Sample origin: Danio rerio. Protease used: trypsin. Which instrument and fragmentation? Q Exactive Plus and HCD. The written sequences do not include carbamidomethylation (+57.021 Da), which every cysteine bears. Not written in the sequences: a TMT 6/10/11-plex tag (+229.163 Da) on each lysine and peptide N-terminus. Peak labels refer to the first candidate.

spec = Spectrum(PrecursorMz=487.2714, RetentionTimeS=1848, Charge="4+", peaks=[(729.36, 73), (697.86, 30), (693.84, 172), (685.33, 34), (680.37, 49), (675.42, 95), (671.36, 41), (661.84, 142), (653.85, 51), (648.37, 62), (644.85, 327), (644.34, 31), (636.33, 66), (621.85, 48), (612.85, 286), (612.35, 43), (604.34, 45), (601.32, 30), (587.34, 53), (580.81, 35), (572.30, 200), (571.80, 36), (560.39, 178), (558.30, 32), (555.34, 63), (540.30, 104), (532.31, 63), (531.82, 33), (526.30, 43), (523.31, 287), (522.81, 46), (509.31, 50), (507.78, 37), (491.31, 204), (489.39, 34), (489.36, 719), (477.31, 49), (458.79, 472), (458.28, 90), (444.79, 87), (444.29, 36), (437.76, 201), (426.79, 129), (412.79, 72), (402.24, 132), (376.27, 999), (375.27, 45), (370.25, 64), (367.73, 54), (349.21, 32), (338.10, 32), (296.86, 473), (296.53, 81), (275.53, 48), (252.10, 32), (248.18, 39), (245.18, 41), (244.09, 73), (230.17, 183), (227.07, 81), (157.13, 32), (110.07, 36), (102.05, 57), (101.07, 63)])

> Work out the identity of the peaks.
376.27: y_1; 489.36: y_2; 245.18: y_2^2+; 560.39: y_3; 675.42: y_4; 402.24: y_5^2+; 523.31: y_7^2+; 367.73: b_2^2+; 507.78: b_4^2+; 572.30: b_5^2+; 693.84: b_7^2+; 729.36: b_8^2+; 458.79: b_4-98^2+; 587.34: b_6-98^2+; 644.85: b_7-98^2+; 685.33: b_7-17^2+; 680.37: b_8-98^2+; 349.21: a_1; 244.09: int(QD); 101.07: immonium Q; 102.05: immonium E; 230.17: tag ion

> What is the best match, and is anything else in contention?
M[Oxidation]KS[Phospho]LEQDALK (prob. 0.99)

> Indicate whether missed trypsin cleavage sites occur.
missed=1; after K2.

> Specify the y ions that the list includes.
y1, y2, y3, y4, y5 and y7.

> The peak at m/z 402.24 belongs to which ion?
The ion y_5^2+ gives the peak at m/z 402.24; it corresponds to the last 5 residues (QDALK), charge 2+.

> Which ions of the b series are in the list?
b2, b4, b5, b7 and b8.